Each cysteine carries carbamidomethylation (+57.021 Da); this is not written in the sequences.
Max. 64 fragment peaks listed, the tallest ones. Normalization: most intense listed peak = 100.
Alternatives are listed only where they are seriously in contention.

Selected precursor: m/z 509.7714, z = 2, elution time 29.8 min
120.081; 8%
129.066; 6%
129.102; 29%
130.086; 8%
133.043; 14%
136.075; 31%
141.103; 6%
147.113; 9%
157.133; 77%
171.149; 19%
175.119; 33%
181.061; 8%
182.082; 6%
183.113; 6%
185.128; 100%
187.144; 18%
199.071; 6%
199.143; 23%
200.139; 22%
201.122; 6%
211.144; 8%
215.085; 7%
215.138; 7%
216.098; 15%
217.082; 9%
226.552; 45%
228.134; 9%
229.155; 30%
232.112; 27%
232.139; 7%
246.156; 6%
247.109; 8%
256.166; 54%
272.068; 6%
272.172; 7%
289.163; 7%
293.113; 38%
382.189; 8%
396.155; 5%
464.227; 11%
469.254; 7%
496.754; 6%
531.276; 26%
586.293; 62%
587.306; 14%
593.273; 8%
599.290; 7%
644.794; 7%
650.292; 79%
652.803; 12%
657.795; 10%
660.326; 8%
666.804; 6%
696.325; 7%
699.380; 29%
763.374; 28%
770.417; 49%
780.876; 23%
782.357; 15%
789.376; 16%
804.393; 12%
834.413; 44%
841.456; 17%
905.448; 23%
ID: LAALGEM[+15.9949]AAR
Assignment confidence: 99%
Theoretical neutral mass: 1017.5277 Da | Mass error: +0.5 ppm | Share of listed intensity explained: 50% | Bonds covered: 8 of 9 | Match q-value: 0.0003 | Taxon: Fervidobacterium changbaicum | Observed mass: 1017.528 Da | Residues whose order the peaks leave open: M7-A8
Annotation:
ion	m/z
y1 +R	175.12
y2 +A	246.16
y4 +M[+15.9949]A	464.23
y5 +E	593.27
y6 +G	650.29
y7 +L	763.37
y7(2+)	382.19
y8 +A	834.41
y9 +A	905.45
b2 +LA	185.13
b3 +A	256.17
y6-64	586.29
y7-64	699.38
y8-64	770.42
y9-64	841.46
a2	157.13

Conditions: Derived from Fervidobacterium changbaicum. Digestion: trypsin. Source instrument: Orbitrap Exploris 480.